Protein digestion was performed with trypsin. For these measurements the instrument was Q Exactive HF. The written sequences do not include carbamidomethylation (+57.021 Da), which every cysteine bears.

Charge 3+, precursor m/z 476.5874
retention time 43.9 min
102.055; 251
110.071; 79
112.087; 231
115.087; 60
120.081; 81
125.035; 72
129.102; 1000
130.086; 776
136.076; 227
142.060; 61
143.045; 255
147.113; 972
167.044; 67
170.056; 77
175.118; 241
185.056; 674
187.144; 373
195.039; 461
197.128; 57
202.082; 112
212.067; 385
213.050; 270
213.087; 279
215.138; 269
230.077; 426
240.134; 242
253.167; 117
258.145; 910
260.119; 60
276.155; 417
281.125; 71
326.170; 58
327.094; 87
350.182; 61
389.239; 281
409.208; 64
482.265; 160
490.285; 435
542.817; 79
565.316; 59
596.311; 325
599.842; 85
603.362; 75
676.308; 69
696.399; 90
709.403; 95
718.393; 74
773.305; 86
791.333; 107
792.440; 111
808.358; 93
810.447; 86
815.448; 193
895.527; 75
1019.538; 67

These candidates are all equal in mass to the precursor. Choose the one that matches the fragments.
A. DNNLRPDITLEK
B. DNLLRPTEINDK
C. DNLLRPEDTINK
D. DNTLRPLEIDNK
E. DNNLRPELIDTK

The answer is A. Matched fragment ions of the b and y series: 10 for A, 5 for B, 4 for C, 4 for D and 6 for E.

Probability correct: 99%
Explained peaks: 102.055 is immonium E; 112.087 is immonium R-NH3; 129.102 is y1-H2O+; 130.086 is y1-NH3+; 147.113 is y1+; 187.144 is IT-CO internal; 197.128 is IT-H2O internal; 202.082 is a2+; 212.067 is b2-H2O+; 213.050 is b2-NH3+; 213.087 is PD internal; 215.138 is IT internal; 230.077 is b2+; 258.145 is y2-H2O+; 276.155 is y2+; 326.170 is PDI internal; 327.094 is b3-NH3+; 389.239 is y3+; 490.285 is y4+; 542.817 is y9++; 599.842 is y10++; 603.362 is y5+; 718.393 is y6+; 808.358 is b7-NH3+; 815.448 is y7+